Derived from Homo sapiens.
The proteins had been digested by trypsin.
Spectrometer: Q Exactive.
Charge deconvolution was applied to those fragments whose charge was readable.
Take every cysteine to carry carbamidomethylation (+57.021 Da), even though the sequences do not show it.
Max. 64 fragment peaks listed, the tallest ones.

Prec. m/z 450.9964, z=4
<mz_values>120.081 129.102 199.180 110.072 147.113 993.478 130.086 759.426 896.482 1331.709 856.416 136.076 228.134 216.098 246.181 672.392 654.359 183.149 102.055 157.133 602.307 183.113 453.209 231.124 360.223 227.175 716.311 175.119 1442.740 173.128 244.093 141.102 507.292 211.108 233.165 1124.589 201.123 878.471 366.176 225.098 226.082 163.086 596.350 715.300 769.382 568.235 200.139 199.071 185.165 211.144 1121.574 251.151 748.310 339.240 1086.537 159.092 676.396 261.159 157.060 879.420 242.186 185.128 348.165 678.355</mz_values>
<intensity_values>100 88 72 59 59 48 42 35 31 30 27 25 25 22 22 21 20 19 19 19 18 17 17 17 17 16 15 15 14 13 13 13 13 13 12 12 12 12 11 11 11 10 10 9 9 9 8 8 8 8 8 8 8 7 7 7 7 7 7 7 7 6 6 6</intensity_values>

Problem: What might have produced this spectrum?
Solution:
* ILNEPLKHSDFFNVK (high, 99%)

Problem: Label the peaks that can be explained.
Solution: 120.081: imm. F, 129.102: y1-H2O, 199.180: a2, 110.072: imm. H, 147.113: y1, 993.478: y8, 130.086: y1-NH3, 1331.709: y11, 856.416: y7, 228.134: int(LN), 216.098: int(NE-CO), 246.181: y2, 654.359: y5, 183.149: int(PL-CO), 102.055: imm. E, 360.223: y3, 227.175: b2, 1442.740: y12-H2O, 244.093: int(NE), 507.292: y4, 225.098: int(HS), 226.082: int(NE-H2O), 769.382: y6, 200.139: int(LN-CO), 211.144: int(PL), 1121.574: y9, 339.240: int(PLK), 242.186: int(LK), 678.355: int(PLKHSD)

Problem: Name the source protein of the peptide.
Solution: Small ribosomal subunit protein uS2m (MRPS2, Q9Y399), residues 62 to 76.

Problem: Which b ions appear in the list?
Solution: b2.

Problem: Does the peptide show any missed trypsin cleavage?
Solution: 1; cleavage was missed after K7.